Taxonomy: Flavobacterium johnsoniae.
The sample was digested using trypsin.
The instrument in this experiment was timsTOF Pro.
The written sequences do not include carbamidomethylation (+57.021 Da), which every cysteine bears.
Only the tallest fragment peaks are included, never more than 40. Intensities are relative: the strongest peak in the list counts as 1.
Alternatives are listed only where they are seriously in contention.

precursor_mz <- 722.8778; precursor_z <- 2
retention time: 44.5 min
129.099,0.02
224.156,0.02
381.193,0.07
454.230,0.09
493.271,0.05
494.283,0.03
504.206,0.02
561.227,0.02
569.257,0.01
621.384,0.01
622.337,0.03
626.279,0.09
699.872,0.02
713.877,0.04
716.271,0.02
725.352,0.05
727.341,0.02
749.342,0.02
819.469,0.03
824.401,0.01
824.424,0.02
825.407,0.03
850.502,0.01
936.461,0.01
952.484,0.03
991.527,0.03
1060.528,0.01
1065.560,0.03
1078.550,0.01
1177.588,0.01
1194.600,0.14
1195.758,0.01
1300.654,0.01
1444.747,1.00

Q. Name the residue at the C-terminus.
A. Lysine (K)

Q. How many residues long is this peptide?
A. Its length is 13 residues.

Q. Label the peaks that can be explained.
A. 454.23 [y4], 569.26 [y5], 626.28 [y6], 725.35 [y7], 824.42 [y8], 952.48 [y9], 1065.56 [y10], 1194.60 [y11], 493.27 [b4], 819.47 [b7], 991.53 [b9], 1078.55 [b10], 1177.59 [y11-NH3], 1060.53 [b10-H2O], 713.88 [precursor-H2O++], 1444.75 [precursor]

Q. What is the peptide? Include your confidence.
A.
1. HIEIQVVGDSYGK - almost certain, 99%

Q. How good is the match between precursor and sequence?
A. Computed m/z 722.8752, giving +3.6 ppm error.

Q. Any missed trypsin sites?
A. No site was missed.

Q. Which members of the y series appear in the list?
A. y4, y5, y6, y7, y8, y9, y10 and y11.

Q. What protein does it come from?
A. Biotin carboxylase (BKM63_04425, A0A1J7CCE1), residues 208 to 220 (other genes whose proteins hold it: 1).